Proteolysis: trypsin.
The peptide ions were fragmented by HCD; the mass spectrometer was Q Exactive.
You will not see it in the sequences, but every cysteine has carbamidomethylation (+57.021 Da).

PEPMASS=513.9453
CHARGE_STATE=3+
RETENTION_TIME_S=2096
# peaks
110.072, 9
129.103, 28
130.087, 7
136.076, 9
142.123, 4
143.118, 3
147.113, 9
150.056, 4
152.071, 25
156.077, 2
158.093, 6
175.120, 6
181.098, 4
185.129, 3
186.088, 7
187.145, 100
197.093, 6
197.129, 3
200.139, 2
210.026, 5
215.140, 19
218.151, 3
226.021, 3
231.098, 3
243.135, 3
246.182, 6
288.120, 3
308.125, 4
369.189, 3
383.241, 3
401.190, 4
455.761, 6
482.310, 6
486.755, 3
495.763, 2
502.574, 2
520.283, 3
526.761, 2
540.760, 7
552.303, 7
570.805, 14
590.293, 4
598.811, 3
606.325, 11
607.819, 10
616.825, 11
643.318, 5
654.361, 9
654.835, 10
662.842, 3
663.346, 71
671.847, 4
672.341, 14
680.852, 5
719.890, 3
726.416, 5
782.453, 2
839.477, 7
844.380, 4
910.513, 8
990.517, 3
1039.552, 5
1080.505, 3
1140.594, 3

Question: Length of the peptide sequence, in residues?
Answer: 15 residues long.

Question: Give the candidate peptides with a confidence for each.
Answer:
1. TINATEAGKGDVHVK (99%)

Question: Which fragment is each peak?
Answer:
187.145 → a2
663.346 → y13^2
129.103 → y1-18
215.140 → b2
570.805 → y11^2
606.325 → y12^2
654.835 → y13-17^2
654.361 → y6
110.072 → Imm-H
147.113 → y1
910.513 → y9
839.477 → y8
130.087 → y1-17
186.088 → internal-NA
158.093 → internal-NA-28
482.310 → y4
246.182 → y2
455.761 → y9^2
1039.552 → y10
231.098 → internal-TE
719.890 → y14^2
197.129 → b2-18
520.283 → y10^2
383.241 → y3
782.453 → y7